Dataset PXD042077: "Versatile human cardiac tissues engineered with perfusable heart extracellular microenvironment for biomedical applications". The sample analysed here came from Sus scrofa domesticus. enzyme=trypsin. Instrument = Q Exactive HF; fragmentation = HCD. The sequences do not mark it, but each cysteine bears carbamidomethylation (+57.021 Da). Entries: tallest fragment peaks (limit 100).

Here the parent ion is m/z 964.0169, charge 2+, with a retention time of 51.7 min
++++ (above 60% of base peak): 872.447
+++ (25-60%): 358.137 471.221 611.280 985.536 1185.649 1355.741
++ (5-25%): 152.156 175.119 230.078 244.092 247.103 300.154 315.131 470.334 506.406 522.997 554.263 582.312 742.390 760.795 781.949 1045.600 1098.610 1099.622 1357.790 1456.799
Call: [Carbamyl]-ADQLTGLSLLPLSEEAAR (85%)
Modifications: carbamylation on the N-terminus
Calculated monoisotopic mass: 1926.0058 Da
Matched intensity: 69%
Bond coverage: 8 of 17
Measured neutral mass: 1926.019 Da
Order taken from the database: A1-D2, T5-L7, P11-A17
Interpreted peaks: 175.12 y_1, 230.08 b_2, 244.09 int. DQ, 358.14 b_3, 471.22 b_4, 554.26 b_5-H2O, 611.28 b_6-H2O, 872.45 y_8, 985.54 y_9, 1098.61 y_10, 1099.62 y_10 13C, 1185.65 y_11, 1456.80 y_14